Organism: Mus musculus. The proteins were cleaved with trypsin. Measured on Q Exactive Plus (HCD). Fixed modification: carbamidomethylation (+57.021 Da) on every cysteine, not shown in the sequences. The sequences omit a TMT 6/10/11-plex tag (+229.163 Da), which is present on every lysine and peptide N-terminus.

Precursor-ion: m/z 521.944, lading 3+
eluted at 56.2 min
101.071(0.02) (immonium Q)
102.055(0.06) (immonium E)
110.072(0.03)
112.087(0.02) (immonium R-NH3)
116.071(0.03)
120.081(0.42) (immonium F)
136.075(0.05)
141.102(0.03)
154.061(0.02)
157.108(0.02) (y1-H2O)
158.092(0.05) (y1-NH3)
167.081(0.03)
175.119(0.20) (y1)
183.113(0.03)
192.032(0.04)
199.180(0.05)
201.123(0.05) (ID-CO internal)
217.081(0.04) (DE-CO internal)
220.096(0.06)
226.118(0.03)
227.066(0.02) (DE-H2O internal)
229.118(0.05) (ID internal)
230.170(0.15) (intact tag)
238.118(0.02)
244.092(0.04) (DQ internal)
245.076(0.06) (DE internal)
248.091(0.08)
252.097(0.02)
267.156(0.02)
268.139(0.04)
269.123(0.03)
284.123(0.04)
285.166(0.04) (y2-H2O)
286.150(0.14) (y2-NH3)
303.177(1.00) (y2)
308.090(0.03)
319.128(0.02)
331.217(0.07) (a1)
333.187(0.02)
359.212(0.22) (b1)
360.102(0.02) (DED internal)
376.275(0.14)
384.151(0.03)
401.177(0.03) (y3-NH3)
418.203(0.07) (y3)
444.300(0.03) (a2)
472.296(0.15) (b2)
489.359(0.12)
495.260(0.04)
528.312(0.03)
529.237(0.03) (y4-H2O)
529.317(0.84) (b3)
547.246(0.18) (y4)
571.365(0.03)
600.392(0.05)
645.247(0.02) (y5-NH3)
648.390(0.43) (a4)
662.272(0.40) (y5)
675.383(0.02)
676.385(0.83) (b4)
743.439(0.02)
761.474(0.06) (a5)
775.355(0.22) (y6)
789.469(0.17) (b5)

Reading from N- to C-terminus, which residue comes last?
R (arginine).

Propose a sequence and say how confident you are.
1) ELGFIIDEDQR (99%)

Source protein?
Interferon-induced very large GTPase 1 (Gvin1, Q80SU7), residues 1239 to 1249.

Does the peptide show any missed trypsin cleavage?
None were missed.